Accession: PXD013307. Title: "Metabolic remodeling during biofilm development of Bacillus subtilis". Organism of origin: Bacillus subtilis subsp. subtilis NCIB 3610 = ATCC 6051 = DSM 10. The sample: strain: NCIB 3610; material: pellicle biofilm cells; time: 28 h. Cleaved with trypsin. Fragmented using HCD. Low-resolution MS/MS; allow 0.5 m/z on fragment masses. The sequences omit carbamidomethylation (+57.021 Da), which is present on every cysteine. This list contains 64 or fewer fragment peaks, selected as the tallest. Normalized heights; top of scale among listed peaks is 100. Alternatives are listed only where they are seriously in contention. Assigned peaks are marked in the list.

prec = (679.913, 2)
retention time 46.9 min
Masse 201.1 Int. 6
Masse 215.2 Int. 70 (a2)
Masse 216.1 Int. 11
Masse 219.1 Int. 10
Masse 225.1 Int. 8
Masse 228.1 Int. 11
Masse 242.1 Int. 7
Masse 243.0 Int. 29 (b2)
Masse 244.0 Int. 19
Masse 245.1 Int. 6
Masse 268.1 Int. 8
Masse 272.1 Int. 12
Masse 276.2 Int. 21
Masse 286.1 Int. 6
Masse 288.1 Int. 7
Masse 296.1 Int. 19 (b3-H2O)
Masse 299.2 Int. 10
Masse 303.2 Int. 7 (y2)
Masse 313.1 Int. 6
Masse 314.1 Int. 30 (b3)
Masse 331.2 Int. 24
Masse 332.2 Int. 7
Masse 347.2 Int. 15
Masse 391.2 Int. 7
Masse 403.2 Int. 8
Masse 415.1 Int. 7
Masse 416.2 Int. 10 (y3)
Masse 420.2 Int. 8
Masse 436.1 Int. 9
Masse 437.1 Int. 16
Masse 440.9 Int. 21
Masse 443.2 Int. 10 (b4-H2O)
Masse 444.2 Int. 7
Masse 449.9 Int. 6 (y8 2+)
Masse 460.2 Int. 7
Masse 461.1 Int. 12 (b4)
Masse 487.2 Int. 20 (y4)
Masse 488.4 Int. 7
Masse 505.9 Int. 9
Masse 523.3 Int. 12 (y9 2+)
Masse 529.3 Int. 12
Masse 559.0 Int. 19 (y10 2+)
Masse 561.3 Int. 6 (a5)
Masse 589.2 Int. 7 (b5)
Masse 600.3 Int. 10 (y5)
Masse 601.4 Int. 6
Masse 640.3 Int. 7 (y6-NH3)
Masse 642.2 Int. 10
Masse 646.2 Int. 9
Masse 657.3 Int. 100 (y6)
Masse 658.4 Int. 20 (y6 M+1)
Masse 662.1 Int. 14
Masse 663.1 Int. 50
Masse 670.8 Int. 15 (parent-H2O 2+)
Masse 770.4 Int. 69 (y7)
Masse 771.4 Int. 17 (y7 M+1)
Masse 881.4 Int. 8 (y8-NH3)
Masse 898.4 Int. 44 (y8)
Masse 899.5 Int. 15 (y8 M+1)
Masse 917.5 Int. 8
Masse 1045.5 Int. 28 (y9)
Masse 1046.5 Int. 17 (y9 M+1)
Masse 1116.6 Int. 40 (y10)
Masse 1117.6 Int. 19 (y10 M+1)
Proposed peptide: EIAFQIGLALRK (0.99)
Mods: none
Formula: C63H107N17O16
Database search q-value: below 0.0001
Protein match: 5-methyltetrahydropteroyltriglutamate--homocysteine methyltransferase (metE, P80877)
Protein positions: 576-587
Stretches of unproven order: E1-I2, R11-K12